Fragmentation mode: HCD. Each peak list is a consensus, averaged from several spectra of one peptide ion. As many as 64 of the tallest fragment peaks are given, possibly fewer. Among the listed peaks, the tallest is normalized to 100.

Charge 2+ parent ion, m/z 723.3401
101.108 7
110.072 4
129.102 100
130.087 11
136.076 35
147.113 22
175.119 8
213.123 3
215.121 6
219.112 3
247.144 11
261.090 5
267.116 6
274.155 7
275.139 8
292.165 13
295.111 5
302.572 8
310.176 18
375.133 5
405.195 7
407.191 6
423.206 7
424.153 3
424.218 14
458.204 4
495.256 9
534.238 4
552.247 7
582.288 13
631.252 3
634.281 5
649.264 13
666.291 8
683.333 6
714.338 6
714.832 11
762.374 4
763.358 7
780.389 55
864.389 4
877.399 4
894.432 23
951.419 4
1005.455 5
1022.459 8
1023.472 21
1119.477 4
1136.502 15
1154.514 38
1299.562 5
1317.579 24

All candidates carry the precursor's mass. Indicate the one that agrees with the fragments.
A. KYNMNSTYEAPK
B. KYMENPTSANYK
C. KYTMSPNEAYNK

Answer: B, KYMENPTSANYK. How many b and y ions match? 5 for A, 20 for B and 9 for C.

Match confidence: 99%
Peak labels: 129.102: y1-18; 780.389: y7; 1154.514: y10; 136.076: immonium Y; 1317.579: y11; 894.432: y8; 147.113: y1; 1023.472: y9; 310.176: y2; 1136.502: b10; 424.218: y3; 292.165: b2; 649.264: b5-17; 582.288: y5; 130.087: y1-17; 714.832: precursor-17^2+; 495.256: y4; 275.139: b2-17; 666.291: b5; 1022.459: b9; 101.108: a1; 552.247: b4; 405.195: b3-18; 274.155: b2-18; 423.206: b3; 267.116: int YM-28; 714.338: precursor-18^2+; 683.333: y6; 407.191: y3-17; 1299.562: b11; 295.111: int YM; 261.090: int ME; 375.133: int MEN; 634.281: int PTSANY; 762.374: y7-18; 877.399: y8-17; 864.389: b7; 534.238: b4-18; 1119.477: b10-17; 951.419: b8; 424.153: int YME